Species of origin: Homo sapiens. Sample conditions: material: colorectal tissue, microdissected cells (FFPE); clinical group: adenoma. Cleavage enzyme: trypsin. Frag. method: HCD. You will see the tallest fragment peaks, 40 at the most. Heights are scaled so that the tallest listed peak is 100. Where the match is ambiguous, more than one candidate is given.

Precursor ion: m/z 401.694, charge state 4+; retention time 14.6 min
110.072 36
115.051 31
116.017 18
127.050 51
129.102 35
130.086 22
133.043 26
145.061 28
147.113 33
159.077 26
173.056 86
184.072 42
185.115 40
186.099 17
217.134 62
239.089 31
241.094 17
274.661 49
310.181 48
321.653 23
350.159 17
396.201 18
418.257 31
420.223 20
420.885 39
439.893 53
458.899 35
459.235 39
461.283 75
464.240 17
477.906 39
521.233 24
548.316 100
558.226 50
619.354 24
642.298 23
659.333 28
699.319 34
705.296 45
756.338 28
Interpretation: GN(deam)GGGGGRAGAGDASGTRK 0.99
Molecular formula: C60H102N26O26
Monoisotopic mass: 1602.7459 Da
Protein's organism: Homo sapiens
Residues whose order the peaks leave open: G1-N2, G6-A11, G12-D13, G16-R18
Peak annotations:
110.072 36 unassigned
115.051 31 int GG
116.017 18 unassigned
127.050 51 unassigned
129.102 35 y1-H2O
130.086 22 y1-NH3
133.043 26 unassigned
145.061 28 a2
147.113 33 y1
159.077 26 int AS
173.056 86 b2
184.072 42 unassigned
185.115 40 unassigned
186.099 17 unassigned
217.134 62 unassigned
239.089 31 unassigned
241.094 17 unassigned
274.661 49 y5++
310.181 48 y6++
321.653 23 unassigned
350.159 17 unassigned
396.201 18 y8++
418.257 31 unassigned
420.223 20 unassigned
420.885 39 y14+++
439.893 53 y15+++
458.899 35 y16+++
459.235 39 y16+++ isotope
461.283 75 y4
464.240 17 unassigned
477.906 39 y17+++
521.233 24 unassigned
548.316 100 y5
558.226 50 unassigned
619.354 24 y6
642.298 23 unassigned
659.333 28 y15++
699.319 34 unassigned
705.296 45 unassigned
756.338 28 unassigned